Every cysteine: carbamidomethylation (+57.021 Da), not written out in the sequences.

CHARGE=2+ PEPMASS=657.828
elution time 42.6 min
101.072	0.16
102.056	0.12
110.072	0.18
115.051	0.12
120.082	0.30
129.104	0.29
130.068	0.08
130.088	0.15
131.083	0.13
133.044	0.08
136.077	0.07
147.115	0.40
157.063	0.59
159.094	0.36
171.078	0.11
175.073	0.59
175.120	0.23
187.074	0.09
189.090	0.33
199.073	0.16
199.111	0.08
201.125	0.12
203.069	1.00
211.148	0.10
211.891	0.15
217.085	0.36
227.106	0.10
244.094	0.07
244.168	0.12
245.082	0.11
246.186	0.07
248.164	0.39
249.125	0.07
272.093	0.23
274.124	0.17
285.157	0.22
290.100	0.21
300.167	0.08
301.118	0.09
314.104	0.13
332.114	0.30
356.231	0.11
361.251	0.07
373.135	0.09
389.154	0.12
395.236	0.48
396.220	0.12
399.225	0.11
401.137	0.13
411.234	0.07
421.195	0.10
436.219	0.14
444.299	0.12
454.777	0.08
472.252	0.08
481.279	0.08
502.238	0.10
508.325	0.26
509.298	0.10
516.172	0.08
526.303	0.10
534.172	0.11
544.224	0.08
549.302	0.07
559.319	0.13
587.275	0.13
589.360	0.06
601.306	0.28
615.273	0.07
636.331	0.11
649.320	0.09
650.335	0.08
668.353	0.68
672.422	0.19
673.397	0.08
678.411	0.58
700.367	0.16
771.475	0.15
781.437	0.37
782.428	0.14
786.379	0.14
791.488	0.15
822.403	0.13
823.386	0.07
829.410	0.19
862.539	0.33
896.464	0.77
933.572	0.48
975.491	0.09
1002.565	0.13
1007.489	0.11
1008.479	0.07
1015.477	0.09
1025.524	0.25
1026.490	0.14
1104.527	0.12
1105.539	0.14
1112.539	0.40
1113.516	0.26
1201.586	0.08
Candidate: EGLWEIDNNPK - 0.90
Modified residues: none
Calculated monoisotopic mass: 1313.6252 Da
Share of listed intensity explained: 12%
Bonds covered: 8 of 10
Protein match: PC4 and SFRS1-interacting protein (PSIP1, O75475)
Position in protein: 79-89
Organism: Homo sapiens
Precursor neutral mass: 1313.641 Da
Ion assignments: 102.056 a1; 129.104 y1-H2O; 130.088 y1-NH3; 147.115 y1; 159.094 imm. W; 187.074 b2; 244.168 y2; 472.252 y4; 587.275 y5; 615.273 b5; 649.320 precursor-NH3++; 700.367 y6; 829.410 y7; 1015.477 y8

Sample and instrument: Organism: Homo sapiens. Human proximal tubular HK-2 cells were exposed to sodium oxalate (with sodium selenite also studied) to investigate oxalate-induced injury and ferroptosis by label-free proteomics. These runs hold untreated HK-2 cells and sodium oxalate-treated cells, three replicates each. Sample conditions: strain: HK-2; material: cells. Digested with trypsin. These are HCD spectra acquired on Q Exactive.